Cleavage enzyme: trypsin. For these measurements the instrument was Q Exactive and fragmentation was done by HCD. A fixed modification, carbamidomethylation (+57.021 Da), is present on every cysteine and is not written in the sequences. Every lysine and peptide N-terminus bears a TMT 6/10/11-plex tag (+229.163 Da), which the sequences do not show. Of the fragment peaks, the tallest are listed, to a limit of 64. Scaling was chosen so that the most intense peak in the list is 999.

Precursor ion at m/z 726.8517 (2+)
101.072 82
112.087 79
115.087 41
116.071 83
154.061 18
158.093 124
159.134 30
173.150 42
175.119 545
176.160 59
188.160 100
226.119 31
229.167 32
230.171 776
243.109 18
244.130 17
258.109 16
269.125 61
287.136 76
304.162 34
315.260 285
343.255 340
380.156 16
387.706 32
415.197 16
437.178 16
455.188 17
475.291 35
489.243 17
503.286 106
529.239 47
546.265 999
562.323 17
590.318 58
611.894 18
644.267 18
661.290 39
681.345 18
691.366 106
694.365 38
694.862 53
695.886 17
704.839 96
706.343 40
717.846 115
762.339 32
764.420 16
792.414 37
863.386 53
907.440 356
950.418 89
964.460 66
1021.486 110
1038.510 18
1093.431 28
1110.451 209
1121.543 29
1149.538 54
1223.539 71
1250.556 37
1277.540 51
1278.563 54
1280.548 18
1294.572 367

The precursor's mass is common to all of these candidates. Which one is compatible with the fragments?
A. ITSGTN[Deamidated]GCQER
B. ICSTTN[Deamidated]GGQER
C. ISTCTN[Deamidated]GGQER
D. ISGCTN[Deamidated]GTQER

Answer: B
Matched b and y ion counts: 7 for A, 18 for B, 15 for C and 7 for D.

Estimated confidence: very strong, 99%
Fragment annotation: y1 175.12; y2 304.16; y4 489.24; y5 546.27; y6 661.29; y7 762.34; y8 863.39; y9 950.42; y10 1110.45; b1 343.26; b2 503.29; b3 590.32; b4 691.37; b5 792.41; b6 907.44; b7 964.46; b8 1021.49; b9 1149.54; y1-17 158.09; y2-17 287.14; y3-17 415.20; y5-17 529.24; y6-17 644.27; y10-17 1093.43; a1 315.26; a2 475.29; a3 562.32; a5 764.42; a9 1121.54; prec-18(2+) 717.85; GGQ internal 243.11; QE internal 258.11; immonium Q 101.07; immonium R-17 112.09; intact tag 230.17